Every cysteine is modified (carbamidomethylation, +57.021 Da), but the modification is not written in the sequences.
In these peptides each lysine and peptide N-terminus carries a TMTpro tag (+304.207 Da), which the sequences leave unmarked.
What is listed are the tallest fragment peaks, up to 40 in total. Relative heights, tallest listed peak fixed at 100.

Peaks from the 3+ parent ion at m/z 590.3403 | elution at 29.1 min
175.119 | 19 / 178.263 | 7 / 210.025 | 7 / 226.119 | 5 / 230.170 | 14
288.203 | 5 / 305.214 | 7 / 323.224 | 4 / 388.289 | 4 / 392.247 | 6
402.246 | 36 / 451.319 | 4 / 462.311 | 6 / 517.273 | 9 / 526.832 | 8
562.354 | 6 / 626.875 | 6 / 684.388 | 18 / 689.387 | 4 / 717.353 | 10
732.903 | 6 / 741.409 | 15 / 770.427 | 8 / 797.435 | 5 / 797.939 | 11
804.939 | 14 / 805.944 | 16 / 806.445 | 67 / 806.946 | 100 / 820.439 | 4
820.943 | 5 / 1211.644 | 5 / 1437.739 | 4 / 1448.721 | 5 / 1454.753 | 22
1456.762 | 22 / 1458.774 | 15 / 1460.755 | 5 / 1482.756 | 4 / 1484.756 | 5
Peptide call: SVKEAEDNIR 0.99
Mods: only the fixed ones | Matched intensity: 30% | Backbone bonds with an ion: 8 of 9 | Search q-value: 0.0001 | Protein match: Prefoldin subunit 1 (Pfdn1, Q9CWM4) | Stretches of unproven order: V2-K3
Fragment ions: y1 = 175.119, y2 = 288.203, cleaved tag = 305.214, b1 = 392.247, y3 = 402.246, b3++ = 462.311, y4 = 517.273, b4++ = 526.832, b5++ = 562.354, b6++ = 626.875, b7++ = 684.388, y9++ = 689.387, y6 = 717.353, b8++ = 741.409

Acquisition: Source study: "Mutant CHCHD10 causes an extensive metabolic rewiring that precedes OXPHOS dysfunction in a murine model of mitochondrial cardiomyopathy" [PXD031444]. The analysed material came from Mus musculus. Heart tissue was minced, homogenized and lysed in 9 M urea, 50 mM Tris pH 8 with phosphatase and protease inhibitors. LC-MS/MS was run on an Orbitrap Fusion Lumos. Conditions of this sample: material: heart. The peptides result from digestion with trypsin. Precursors were fragmented using HCD; instrument: Orbitrap Fusion Lumos.